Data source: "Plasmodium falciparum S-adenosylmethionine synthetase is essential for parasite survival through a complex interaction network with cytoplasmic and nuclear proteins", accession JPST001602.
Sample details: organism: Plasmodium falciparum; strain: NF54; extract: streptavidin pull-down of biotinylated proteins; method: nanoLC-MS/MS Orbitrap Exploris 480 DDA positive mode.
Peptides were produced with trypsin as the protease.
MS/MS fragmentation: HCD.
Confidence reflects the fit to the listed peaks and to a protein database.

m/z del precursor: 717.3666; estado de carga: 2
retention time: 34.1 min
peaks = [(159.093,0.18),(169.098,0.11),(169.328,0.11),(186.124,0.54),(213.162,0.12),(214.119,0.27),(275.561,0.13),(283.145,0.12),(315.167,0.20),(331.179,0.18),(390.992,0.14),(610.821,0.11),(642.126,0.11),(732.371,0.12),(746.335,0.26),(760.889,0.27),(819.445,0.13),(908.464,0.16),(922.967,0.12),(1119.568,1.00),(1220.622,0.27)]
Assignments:
* 908.464 = y7
* 1119.568 = y9
* 1220.622 = y10
* 214.119 = b2
* 315.167 = b3
* 186.124 = a2
Peptide matches:
- NVTPNMNDLFIR: 0.90
Chemical formula: C62H100N18O19S | Monoisotopic mass: 1432.7133 Da | Precursor mass error: +3.7 ppm | Explained intensity: 53% | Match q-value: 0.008